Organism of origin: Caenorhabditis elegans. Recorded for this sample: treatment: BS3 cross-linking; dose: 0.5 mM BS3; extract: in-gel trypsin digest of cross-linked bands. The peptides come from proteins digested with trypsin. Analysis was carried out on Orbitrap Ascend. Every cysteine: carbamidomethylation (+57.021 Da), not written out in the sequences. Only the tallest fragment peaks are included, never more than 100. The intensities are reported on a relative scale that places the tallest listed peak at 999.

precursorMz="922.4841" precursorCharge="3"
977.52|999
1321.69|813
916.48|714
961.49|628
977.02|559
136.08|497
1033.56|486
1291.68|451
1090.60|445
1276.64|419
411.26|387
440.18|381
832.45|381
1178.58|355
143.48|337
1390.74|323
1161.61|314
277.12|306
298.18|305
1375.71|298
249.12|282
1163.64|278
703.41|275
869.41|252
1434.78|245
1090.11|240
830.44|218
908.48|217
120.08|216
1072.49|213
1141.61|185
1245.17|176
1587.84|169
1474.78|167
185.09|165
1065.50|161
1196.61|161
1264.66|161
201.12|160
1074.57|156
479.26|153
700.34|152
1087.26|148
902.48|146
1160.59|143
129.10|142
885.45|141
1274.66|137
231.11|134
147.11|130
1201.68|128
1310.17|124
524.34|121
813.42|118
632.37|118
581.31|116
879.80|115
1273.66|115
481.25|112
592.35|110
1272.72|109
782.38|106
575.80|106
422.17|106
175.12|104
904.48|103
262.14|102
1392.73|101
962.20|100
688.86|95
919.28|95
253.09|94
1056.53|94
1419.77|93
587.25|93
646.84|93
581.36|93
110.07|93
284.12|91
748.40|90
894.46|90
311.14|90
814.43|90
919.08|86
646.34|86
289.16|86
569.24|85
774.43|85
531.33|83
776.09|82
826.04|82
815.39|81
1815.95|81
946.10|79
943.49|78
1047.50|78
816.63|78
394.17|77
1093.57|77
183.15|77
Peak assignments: {"y1 +K": 147.11, "y2 +D": 262.14, "y4 +RI": 531.33, "y5 +T": 632.37, "y6 +A": 703.41, "y7 +E": 832.45, "y8 +E": 961.49, "y8(2+)": 481.25, "y9 +L": 1074.57, "y10 +S": 1161.61, "y10(2+)": 581.31, "y11 +D": 1276.64, "y12 +V": 1375.71, "y13 +V": 1474.78, "y14 +L": 1587.84, "y16 +DI": 1815.95, "y16(2+)": 908.48, "y17(2+) +H": 977.02, "y18(2+) +I": 1033.56, "y19(2+) +L": 1090.11, "y20(2+) +F": 1163.64, "y20(3+)": 776.09, "y21(2+) +Y": 1245.17, "y21(3+)": 830.44, "b2 +EF": 277.12, "b3 +Y": 440.18, "b4 +F": 587.25, "b5 +L": 700.34, "b6 +I": 813.42, "b8 +HD": 1065.50, "b9 +I": 1178.58, "b10 +L": 1291.68, "b10(2+)": 646.34, "b11 +V": 1390.74, "b22(2+)": 1310.17, "y1-H2O": 129.10, "y7-H2O": 814.43, "y8-H2O": 943.49, "b3-H2O": 422.17, "b4-H2O": 569.24, "b8-H2O": 1047.50, "b9-H2O": 1160.59, "b10-H2O": 1273.66, "a2": 249.12, "prec-H2O(3+)": 916.48, "int. SL": 201.12, "int. HD": 253.09, "int. FY": 311.14, "int. LIHD": 479.26, "immonium H": 110.07, "immonium F": 120.08, "immonium Y": 136.08, "b10(2+) iso1": 646.84, "y17(2+) iso1": 977.52, "y19(2+) iso1": 1090.60, "b10-H2O iso1": 1274.66}
Interpretation: EFYFLIHDILVVDSLEEATRIDK (secure, 99%)
Mods: none; Monoisotopic mass: 2764.4323 Da; Precursor error: -0.7 ppm; Explained intensity: 67%; Cleavages seen: 20 of 22; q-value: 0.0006; Protein: Chromosome condensation protein dpy-27 (dpy-27, P48996); Position in protein: 716-738; Measured neutral mass: 2764.430 Da